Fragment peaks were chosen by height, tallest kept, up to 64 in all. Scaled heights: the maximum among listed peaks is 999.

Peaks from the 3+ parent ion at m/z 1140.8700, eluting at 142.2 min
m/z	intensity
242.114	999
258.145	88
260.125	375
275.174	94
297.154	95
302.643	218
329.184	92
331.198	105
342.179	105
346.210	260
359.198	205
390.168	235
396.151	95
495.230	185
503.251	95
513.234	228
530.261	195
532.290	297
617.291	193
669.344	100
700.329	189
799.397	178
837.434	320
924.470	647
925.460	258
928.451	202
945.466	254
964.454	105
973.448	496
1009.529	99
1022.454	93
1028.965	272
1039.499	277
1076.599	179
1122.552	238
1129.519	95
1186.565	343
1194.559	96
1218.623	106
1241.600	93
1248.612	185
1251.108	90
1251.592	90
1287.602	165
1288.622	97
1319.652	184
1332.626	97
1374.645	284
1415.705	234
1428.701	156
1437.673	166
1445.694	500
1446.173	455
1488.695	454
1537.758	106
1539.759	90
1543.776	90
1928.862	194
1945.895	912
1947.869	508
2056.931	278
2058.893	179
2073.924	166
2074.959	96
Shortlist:
* STAVGNPEYLNTVQPTC(cam)VNSTFDSPAHWAQK selected as M+1, 0.85
Mods: carbamidomethylation on C17
Monoisotopic mass: 3418.5888 Da
Matched intensity: 66%
Backbone bonds with an ion: 19 of 30
Protein's organism: Homo sapiens
Residues the ladder does not order: S1-A3, G5-N6, P7-E8, N11-V13, P15-V18, P25-A26, Q30-K31
Identified fragments: 242.114 -> b3-H2O | 258.145 -> y2-NH3 | 260.125 -> b3 | 275.174 -> y2 | 329.184 -> y3-NH3 | 331.198 -> a4 | 342.179 -> int AVGN | 346.210 -> y3 | 359.198 -> b4 | 390.168 -> int PEY | 503.251 -> int PEYL | 513.234 -> b6-NH3 | 530.261 -> b6 | 532.290 -> y4 | 617.291 -> int PEYLN | 669.344 -> y5 | 837.434 -> y7 | 924.470 -> y8 | 964.454 -> y17-H2O^2+ | 973.448 -> y17^2+ | 1022.454 -> y9-NH3 | 1028.965 -> y18-NH3^2+ | 1039.499 -> y9 | 1129.519 -> b11-NH3 | 1186.565 -> y10 | 1194.559 -> y21^2+ | 1251.108 -> y22^2+ | 1287.602 -> y11 | 1332.626 -> y23^2+ | 1374.645 -> y12 | 1445.694 -> y25^2+ | 1488.695 -> y13 | 1928.862 -> y17-NH3 | 1945.895 -> y17 | 2056.931 -> y18-NH3 | 2073.924 -> y18

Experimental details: The sample is from Homo sapiens. Experimental condition: strain: OVISE; material: cultured cells; genotype: ARID1A mutant with tet-inducible wild-type ARID1A; treatment: vehicle (DMSO); time: 96 h; medium: RPMI 1640 with 10% fetal calf serum. Note that fragmentation was by HCD.